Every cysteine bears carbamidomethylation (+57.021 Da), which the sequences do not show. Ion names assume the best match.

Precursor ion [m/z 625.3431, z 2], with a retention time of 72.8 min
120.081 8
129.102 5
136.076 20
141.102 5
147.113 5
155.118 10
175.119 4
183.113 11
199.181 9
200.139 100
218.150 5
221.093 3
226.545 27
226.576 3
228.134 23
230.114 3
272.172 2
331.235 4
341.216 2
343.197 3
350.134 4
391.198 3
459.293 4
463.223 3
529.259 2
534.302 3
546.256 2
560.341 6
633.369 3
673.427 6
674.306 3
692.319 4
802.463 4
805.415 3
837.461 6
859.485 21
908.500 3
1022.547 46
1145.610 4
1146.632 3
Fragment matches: 147.11 -> y1 +K | 218.15 -> y2 +A | 331.24 -> y3 +I | 459.29 -> y4 +Q | 560.34 -> y5 +T | 673.43 -> y6 +L | 802.46 -> y7 +E | 859.49 -> y8 +G | 1022.55 -> y9 +Y | 228.13 -> b2 +NI | 391.20 -> b3 +Y | 129.10 -> y1-18 | 200.14 -> a2 | 221.09 -> int(YG) | 230.11 -> int(TQ) | 343.20 -> int(LTQ) | 350.13 -> int(YGE) | 136.08 -> imm Y
Top hit: NIYGELTQIAK
Probability correct: 99%
Alternative assignments: n/a
PTMs: none
Chemical formula: C56H92N14O18
Mass error: +0.2 ppm
Matched intensity: 69%
Bonds covered: 9 of 10
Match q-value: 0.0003
Protein match: Ribokinase (CBS1_02915, A0ABX5QQT3)
Protein positions: 151-161
Precursor neutral mass: 1248.672 Da
Peptide ends: one end was not made by the enzyme
Residues whose order the peaks leave open: N1-I2

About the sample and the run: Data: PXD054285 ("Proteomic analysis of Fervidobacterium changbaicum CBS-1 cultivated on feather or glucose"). Sample organism: Fervidobacterium changbaicum. Proteins were digested with trypsin. The instrument used was Orbitrap Exploris 480.